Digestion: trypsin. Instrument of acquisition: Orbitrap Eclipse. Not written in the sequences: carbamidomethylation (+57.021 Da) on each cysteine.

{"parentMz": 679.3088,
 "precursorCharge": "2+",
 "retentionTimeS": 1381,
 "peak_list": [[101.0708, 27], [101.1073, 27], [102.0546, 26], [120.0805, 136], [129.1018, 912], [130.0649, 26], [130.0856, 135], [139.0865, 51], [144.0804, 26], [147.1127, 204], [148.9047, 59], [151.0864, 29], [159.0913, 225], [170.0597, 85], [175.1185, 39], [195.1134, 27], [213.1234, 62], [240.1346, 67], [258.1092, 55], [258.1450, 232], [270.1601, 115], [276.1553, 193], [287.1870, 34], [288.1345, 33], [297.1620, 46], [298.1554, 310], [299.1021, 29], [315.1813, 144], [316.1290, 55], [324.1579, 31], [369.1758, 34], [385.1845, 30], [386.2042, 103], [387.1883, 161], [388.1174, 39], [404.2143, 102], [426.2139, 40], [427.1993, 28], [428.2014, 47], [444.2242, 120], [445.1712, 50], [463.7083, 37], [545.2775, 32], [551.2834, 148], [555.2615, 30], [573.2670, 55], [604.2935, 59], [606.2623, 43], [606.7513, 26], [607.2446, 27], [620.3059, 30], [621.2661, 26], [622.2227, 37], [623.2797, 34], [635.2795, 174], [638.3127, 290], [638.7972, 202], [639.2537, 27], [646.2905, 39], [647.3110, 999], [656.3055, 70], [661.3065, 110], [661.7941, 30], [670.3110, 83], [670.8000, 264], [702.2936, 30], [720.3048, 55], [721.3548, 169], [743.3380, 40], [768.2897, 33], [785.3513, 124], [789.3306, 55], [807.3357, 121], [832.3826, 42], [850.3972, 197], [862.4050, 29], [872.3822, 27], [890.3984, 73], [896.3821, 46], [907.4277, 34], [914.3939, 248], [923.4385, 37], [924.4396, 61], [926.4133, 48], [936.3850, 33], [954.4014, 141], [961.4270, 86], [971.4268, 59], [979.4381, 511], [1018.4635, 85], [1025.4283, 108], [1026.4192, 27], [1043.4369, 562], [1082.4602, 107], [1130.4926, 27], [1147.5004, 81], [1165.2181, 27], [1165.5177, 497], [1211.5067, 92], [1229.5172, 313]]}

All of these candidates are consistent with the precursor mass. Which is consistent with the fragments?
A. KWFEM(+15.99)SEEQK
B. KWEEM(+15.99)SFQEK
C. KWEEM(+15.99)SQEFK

B
The number of matched b and y ions is 9 for A, 18 for B and 14 for C.

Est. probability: 99%
Fragment matches: 101.07 -> immonium Q; 101.11 -> a1; 102.05 -> immonium E; 120.08 -> immonium F; 129.10 -> y1-H2O; 130.09 -> y1-NH3; 147.11 -> y1; 159.09 -> immonium W; 258.11 -> internal-QE; 258.15 -> y2-H2O; 276.16 -> y2; 287.19 -> a2; 288.13 -> internal-WE-CO; 298.16 -> b2-NH3; 315.18 -> b2; 316.13 -> internal-WE; 386.20 -> y3-H2O; 387.19 -> y3-NH3; 404.21 -> y3; 426.21 -> b3-H2O; 427.20 -> b3-NH3; 444.22 -> b3; 445.17 -> internal-WEE; 551.28 -> y4; 555.26 -> b4-H2O; 573.27 -> b4; 606.26 -> b9²⁺; 606.75 -> y9-NH3²⁺; 620.31 -> y5-H2O; 638.31 -> y5; 647.31 -> p-CH4SO²⁺; 656.31 -> b5-CH4SO; 670.80 -> p-NH3²⁺; 702.29 -> b5-H2O; 720.30 -> b5; 721.35 -> y6-CH4SO; 743.34 -> b6-CH4SO; 785.35 -> y6; 789.33 -> b6-H2O; 807.34 -> b6; 850.40 -> y7-CH4SO; 896.38 -> y7-H2O; 914.39 -> y7; 926.41 -> a7; 936.39 -> b7-H2O; 954.40 -> b7; 979.44 -> y8-CH4SO; 1018.46 -> b8-CH4SO; 1025.43 -> y8-H2O; 1026.42 -> y8-NH3; 1043.44 -> y8; 1082.46 -> b8; 1147.50 -> b9-CH4SO; 1165.52 -> y9-CH4SO; 1211.51 -> b9; 1229.52 -> y9